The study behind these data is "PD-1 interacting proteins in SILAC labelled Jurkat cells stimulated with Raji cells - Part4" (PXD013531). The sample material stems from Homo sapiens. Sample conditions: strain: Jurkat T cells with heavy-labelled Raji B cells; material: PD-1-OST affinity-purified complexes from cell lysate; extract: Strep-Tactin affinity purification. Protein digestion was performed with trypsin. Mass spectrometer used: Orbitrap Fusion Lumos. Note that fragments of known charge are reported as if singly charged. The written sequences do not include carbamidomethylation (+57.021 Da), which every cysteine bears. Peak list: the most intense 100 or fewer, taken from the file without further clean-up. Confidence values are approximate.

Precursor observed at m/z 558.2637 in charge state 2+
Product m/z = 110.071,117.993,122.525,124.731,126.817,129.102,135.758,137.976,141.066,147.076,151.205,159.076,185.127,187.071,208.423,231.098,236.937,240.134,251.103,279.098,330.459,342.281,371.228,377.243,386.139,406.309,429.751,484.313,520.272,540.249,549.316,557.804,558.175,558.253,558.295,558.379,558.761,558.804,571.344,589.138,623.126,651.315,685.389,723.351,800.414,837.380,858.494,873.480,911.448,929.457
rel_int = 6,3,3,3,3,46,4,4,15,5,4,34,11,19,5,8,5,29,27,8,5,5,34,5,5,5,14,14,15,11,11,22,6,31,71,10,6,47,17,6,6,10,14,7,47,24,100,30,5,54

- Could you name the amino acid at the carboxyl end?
  R (arginine).

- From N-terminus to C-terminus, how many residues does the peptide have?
  Residue count: 10.

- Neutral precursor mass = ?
  Result 1114.513 Da; calc: (m/z − 1.00728) × 2.

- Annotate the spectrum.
  y1	185.127
y3	371.228
y4	484.313
y5	571.344
y6	685.389
y7	800.414
y8	929.457
b2	187.071
y8-H2O	911.448
a2	159.076

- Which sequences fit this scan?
  * GEEDNSLSVR[Label:13C(6)15N(4)] 99%

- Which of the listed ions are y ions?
  y1, y3, y4, y5, y6, y7 and y8.

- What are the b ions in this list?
  b2.

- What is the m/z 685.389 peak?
  At m/z 685.389 the ion is y6, which denotes the last 6 residues (NSLSVR), charge 1+.